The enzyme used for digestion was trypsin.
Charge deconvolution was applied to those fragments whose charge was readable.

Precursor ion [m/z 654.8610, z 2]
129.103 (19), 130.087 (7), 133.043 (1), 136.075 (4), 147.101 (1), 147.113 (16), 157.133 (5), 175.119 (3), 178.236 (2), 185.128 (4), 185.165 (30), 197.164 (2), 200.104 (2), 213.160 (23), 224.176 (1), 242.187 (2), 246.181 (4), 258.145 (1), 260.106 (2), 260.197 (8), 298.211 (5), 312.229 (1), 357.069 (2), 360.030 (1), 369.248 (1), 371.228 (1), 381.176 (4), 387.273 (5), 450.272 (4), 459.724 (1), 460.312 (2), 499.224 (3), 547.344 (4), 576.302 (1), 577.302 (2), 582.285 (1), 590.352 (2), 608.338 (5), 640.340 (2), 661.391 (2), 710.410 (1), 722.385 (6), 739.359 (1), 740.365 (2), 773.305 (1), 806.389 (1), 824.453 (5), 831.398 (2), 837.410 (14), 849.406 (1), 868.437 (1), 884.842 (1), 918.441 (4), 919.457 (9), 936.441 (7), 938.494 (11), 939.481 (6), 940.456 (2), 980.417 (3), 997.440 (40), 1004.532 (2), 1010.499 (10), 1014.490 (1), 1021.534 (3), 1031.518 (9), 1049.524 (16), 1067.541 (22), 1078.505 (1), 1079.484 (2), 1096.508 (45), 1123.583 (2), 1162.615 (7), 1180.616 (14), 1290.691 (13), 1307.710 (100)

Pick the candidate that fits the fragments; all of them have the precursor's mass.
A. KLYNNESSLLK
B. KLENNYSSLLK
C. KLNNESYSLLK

(B)
Matched b and y fragment ions: 11 for A, 15 for B and 11 for C.

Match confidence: almost certain
Peak labels: y1 = 147.11; y2 = 260.20; y4 = 460.31; y5 = 547.34; y6 = 710.41; y7 = 824.45; y8 = 938.49; y9 = 1067.54; y10 = 1180.62; b2 = 242.19; b3 = 371.23; b7 = 849.41; b8 = 936.44; b9 = 1049.52; b10 = 1162.62; y1-H2O = 129.10; y1-NH3 = 130.09; b2-H2O = 224.18; b5-NH3 = 582.29; b7-H2O = 831.40; b8-H2O = 918.44; b8-H2O²⁺ = 459.72; b9-H2O = 1031.52; a9 = 1021.53; imm. Y = 136.08